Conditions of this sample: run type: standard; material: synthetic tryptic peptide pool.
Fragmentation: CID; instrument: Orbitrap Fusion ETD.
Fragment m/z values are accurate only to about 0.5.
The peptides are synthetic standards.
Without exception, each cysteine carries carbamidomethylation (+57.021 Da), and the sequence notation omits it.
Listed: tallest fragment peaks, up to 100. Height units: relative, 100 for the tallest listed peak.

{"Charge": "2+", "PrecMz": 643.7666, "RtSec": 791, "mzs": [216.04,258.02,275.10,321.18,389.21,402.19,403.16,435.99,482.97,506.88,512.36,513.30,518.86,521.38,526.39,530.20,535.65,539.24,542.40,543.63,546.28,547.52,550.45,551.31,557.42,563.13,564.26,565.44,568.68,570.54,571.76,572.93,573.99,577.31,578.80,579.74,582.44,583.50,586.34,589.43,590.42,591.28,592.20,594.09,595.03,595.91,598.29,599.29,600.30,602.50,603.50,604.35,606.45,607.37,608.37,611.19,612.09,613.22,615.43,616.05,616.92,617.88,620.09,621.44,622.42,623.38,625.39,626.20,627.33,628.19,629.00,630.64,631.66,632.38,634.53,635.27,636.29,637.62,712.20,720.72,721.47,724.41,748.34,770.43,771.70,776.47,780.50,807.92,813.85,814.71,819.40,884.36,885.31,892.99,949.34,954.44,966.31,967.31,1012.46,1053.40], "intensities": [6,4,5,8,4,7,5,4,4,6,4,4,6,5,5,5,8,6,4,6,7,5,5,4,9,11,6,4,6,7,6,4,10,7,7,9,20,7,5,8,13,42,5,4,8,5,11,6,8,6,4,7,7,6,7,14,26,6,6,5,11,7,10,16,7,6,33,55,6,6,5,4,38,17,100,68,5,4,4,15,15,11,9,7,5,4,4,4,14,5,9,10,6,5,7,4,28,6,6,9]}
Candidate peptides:
  CNQCGKAFSQS (almost certain, 99%)
Modified residues: only the fixed ones; Mass error: +0.5 ppm; Neutral mass: 1285.519 Da; Cleavage: one end was not made by the enzyme
Fragment matches: 216.04 y2-H2O; 258.02 b2-NH3; 275.10 b2; 321.18 y3; 403.16 b3; 539.24 y5; 563.13 b4; 591.28 b10^2; 620.09 b5; 634.53 parent-H2O^2; 724.41 y7; 748.34 b6; 819.40 b7; 884.36 y8; 885.31 y8 iso1; 949.34 b8-NH3; 966.31 b8; 967.31 b8 iso1; 1012.46 y9; 1053.40 b9